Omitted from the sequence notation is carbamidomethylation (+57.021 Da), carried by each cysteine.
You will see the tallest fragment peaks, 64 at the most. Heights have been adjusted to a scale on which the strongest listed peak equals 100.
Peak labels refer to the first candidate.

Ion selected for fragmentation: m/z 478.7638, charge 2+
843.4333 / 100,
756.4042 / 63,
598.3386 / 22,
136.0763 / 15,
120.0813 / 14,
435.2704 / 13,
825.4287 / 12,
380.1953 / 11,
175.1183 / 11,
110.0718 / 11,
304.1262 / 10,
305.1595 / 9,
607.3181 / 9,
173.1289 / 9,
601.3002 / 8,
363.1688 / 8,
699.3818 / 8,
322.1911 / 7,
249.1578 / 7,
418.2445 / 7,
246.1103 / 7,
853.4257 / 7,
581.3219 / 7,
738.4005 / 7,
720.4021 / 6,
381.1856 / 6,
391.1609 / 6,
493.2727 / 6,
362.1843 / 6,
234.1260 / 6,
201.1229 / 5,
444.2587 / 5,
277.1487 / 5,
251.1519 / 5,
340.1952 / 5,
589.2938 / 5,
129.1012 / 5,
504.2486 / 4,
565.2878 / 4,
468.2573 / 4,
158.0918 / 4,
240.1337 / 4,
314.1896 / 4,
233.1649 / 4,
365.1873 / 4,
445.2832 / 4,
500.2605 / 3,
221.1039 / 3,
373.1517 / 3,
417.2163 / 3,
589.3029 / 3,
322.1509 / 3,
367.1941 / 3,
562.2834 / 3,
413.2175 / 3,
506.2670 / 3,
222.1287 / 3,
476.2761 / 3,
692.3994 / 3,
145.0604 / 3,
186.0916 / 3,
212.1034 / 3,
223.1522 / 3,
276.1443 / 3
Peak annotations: 175.1183 -> y1 +R; 322.1911 -> y2 +F; 435.2704 -> y3 +L; 598.3386 -> y4 +Y; 699.3818 -> y5 +T; 756.4042 -> y6 +G; 843.4333 -> y7 +S; 201.1229 -> b2 +LS; 158.0918 -> y1-NH3; 305.1595 -> y2-NH3; 418.2445 -> y3-NH3; 738.4005 -> y6-H2O; 825.4287 -> y7-H2O; 413.2175 -> y7-H2O++; 240.1337 -> b3-H2O; 504.2486 -> b5-H2O; 173.1289 -> a2; 145.0604 -> int SG; 246.1103 -> int SGT; 120.0813 -> imm. F; 136.0763 -> imm. Y
Proposed peptides:
#1 LSGTYLFR (confidence 99%)
Modified residues: none
Elemental formula: C45H69N11O12
Calculated monoisotopic mass: 955.5127 Da
Intensity explained: 61%
Bonds covered: 7 of 7
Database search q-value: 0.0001
Measured neutral mass: 955.513 Da
Residues whose order the peaks leave open: none

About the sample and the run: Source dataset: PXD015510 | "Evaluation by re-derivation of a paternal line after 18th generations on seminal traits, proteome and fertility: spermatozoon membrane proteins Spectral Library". This one is from Oryctolagus cuniculus cuniculus. Conditions of this sample: strain: paternal line R; material: spermatozoa. Protein cleavage by trypsin. Instrument | TripleTOF 5600.